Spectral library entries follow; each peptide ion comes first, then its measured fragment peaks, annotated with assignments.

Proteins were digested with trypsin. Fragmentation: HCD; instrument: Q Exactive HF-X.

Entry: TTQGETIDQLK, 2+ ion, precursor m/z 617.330
<pre>
101.073 / 174 "imm. Q"
102.057 / 90 "imm. E"
126.057 / 75
129.103 / 50 "y1-H2O"
130.088 / 141 "y1-NH3"
147.115 / 86 "y1"
157.099 / 94
171.079 / 140
175.105 / 119
175.120 / 172
181.063 / 104
185.095 / 102 "b2-H2O"
189.089 / 201
199.074 / 216
199.183 / 69
203.105 / 106 "b2"
210.090 / 74
217.085 / 116
230.117 / 67
256.095 / 64
260.091 / 144
269.128 / 54
272.175 / 89
284.162 / 51
286.144 / 122
303.182 / 136
325.118 / 207
343.130 / 80
357.184 / 54
371.124 / 854
373.174 / 79
374.220 / 290
389.136 / 117
414.656 / 83
438.204 / 71
439.202 / 54
456.215 / 248
474.225 / 100
484.209 / 242
502.220 / 90
503.281 / 257
504.269 / 177
507.273 / 183 "y9-H2O(2+)"
551.289 / 62
552.294 / 85
586.309 / 56
599.300 / 53
600.284 / 140
713.372 / 62
717.422 / 115 "y6"
730.394 / 604
731.396 / 999
742.366 / 59
800.441 / 58
843.481 / 132
844.483 / 390
846.471 / 54 "y7"
903.489 / 295 "y8"
959.509 / 131
1005.558 / 58
1014.521 / 124 "y9-NH3"
1016.532 / 357
1031.553 / 69 "y9"
1103.567 / 60
</pre>
ID confidence: 99%